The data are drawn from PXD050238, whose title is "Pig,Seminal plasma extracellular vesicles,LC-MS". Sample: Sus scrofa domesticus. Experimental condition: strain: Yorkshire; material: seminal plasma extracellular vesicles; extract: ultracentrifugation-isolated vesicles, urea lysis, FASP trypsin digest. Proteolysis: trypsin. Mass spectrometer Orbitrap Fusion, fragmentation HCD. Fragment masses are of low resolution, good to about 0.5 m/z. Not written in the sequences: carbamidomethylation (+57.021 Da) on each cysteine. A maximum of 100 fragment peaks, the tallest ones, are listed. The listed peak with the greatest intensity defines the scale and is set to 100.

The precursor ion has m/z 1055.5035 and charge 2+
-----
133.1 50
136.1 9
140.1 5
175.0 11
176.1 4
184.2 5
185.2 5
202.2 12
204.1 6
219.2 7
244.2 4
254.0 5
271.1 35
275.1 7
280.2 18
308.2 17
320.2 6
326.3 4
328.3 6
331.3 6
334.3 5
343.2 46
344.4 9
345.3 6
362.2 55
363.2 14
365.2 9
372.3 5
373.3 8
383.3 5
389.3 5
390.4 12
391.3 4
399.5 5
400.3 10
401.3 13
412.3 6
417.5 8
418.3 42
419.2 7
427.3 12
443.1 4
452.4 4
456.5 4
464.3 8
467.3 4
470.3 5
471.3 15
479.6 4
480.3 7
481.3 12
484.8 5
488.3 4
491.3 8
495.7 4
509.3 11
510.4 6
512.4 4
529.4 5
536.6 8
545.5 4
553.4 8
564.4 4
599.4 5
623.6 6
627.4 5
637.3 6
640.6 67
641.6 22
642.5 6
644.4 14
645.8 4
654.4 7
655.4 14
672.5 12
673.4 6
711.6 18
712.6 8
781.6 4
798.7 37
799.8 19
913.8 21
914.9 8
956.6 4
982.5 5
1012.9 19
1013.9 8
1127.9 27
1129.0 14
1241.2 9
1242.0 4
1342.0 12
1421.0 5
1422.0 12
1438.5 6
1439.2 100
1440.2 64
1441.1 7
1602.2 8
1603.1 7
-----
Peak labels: 136.1 (imm. Y), 184.2 (b2-H2O), 185.2 (b2-NH3), 202.2 (b2), 326.3 (y3-NH3), 334.3 (a3), 343.2 (y3), 362.2 (b3), 363.2 (b3 isotope), 456.5 (y4), 481.3 (a4), 491.3 (b4-H2O), 509.3 (b4), 623.6 (y6-NH3), 640.6 (y6), 641.6 (y6 isotope), 644.4 (a5), 654.4 (b5-H2O), 655.4 (b5-NH3), 672.5 (b5), 673.4 (b5 isotope), 711.6 (y7), 712.6 (y7 isotope), 781.6 (y8-NH3), 798.7 (y8), 799.8 (y8 isotope), 913.8 (y9), 914.9 (y9 isotope), 1012.9 (y10), 1013.9 (y10 isotope), 1127.9 (y11), 1129.0 (y11 isotope), 1342.0 (y13), 1421.0 (y14-H2O), 1422.0 (y14-NH3), 1439.2 (y14), 1440.2 (y14 isotope), 1602.2 (y15), 1603.1 (y15 isotope)
What it could be: {"SNCFYPTLDVN[Deamidated]SAPSLPAR": "firm"}
Monoisotopic mass: 2108.9837 Da; Share of listed intensity explained: 58%; Bond coverage: 13 of 18; Order not shown by the fragments: S1-N2, T7-L8, P14-S15, P17-R19